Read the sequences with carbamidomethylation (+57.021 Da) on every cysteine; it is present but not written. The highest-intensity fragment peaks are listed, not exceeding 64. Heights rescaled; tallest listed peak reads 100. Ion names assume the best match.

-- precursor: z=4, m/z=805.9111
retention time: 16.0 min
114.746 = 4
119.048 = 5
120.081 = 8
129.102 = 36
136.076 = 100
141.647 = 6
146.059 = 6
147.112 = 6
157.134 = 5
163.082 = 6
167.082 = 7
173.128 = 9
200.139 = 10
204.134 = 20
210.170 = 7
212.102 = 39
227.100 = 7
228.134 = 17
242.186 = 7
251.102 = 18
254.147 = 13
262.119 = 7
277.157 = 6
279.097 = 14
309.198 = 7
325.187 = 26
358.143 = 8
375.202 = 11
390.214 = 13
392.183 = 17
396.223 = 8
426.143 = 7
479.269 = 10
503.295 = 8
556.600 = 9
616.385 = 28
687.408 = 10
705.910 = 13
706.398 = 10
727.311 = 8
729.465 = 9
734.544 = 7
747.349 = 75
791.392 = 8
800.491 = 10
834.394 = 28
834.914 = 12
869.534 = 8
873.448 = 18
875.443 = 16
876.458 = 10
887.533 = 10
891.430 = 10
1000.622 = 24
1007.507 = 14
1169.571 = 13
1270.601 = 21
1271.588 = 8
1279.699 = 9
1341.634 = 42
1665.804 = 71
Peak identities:
147.112: y1+
204.134: y2+
390.214: y3+
747.349: y6+
875.443: y7+
1270.601: y10+
1341.634: y11+
1665.804: y14+
242.186: b2+
503.295: b4+
616.385: b5+
729.465: b6+
800.491: b7+
887.533: b8+
1000.622: b9+
129.102: y1-H2O+
869.534: b8-H2O+
200.139: int NI-CO
212.102: int NP
227.100: int PE
228.134: int NI
251.102: int YD-CO
262.119: int FN
279.097: int YD
325.187: int PNL
358.143: int PEM
375.202: int FNI
392.183: int LYD
396.223: int PNLA
120.081: immonium F
136.076: immonium Y
Assignment: IKFNIIASLYDYNPNLATYMKPEMWGK (confidence 0.99)
Mods: none
Monoisotopic mass: 3219.6137 Da
Precursor mass error: +0.5 ppm
Cleavages seen: 15 of 26
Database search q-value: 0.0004
Order not fixed by the main ion series: I1-K2, F3-N4, Y10-N13, P14-L16, T18-M20, P22-M24

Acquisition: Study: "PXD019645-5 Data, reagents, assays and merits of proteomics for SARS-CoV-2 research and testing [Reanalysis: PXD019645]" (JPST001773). Proteins were proteolysed with trypsin. The instrument was Orbitrap Fusion Lumos.